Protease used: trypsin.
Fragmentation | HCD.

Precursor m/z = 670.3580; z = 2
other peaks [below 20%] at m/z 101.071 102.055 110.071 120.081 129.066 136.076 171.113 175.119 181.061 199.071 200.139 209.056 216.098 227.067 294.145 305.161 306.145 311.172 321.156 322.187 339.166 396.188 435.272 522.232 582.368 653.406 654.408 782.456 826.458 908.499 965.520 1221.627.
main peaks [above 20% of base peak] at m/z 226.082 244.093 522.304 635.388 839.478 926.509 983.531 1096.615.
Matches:
  ENLGSGFISLFR [0.99]
Molecular formula: C61H94N16O18
Precursor error: +6.2 ppm
Explained intensity: 85%
Precursor neutral mass: 1338.701 Da
Residues the ladder does not order: E1-N2
Annotation: 102.055 a1; 120.081 immonium F; 171.113 internal-LG; 175.119 y1; 216.098 a2; 226.082 b2-H2O; 227.067 b2-NH3; 244.093 b2; 305.161 y2-NH3; 322.187 y2; 339.166 b3-H2O; 396.188 b4-H2O; 435.272 y3; 522.304 y4; 635.388 y5; 782.456 y6; 839.478 y7; 908.499 y8-H2O; 926.509 y8; 965.520 y9-H2O; 983.531 y9; 1096.615 y10